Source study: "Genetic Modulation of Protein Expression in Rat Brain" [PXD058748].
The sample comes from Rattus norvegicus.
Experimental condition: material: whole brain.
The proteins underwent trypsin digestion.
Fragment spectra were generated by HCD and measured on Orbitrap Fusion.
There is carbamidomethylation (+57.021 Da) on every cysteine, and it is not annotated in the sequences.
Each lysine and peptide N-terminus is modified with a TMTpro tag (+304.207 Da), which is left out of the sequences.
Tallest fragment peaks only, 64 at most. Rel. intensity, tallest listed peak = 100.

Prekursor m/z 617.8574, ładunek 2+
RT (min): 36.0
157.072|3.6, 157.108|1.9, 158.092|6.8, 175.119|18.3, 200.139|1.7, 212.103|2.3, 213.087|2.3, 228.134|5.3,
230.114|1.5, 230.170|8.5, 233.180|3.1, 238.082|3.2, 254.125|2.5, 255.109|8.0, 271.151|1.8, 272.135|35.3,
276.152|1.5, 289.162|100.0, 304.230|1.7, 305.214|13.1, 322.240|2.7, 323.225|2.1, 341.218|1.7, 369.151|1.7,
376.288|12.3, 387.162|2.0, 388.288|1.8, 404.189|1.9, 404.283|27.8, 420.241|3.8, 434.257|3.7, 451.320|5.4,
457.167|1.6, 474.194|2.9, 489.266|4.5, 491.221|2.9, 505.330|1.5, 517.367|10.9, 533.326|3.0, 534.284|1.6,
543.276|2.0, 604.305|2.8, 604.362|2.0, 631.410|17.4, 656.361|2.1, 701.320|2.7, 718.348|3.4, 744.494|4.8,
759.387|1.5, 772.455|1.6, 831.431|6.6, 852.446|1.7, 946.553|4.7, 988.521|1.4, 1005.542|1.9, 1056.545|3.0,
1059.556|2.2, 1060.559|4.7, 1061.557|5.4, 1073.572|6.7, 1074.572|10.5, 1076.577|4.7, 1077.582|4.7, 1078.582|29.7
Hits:
1. VLNLSDNR - 0.50
2. VINLSDNR - 0.50
These differ only by I and L, which have the same mass.
Neutral mass: 1233.700 Da
Marked peaks (top candidate): 157.108 = y_1-H2O, 158.092 = y_1-NH3, 175.119 = y_1, 200.139 = internal LN-CO, 228.134 = internal LN, 271.151 = y_2-H2O, 272.135 = y_2-NH3, 289.162 = y_2, 305.214 = intact tag, 341.218 = internal LNL, 376.288 = a_1, 387.162 = y_3-NH3, 404.189 = y_3, 404.283 = b_1, 474.194 = y_4-NH3, 491.221 = y_4, 517.367 = b_2, 604.305 = y_5, 631.410 = b_3, 701.320 = y_6-NH3, 718.348 = y_6, 744.494 = b_4, 831.431 = y_7, 946.553 = b_6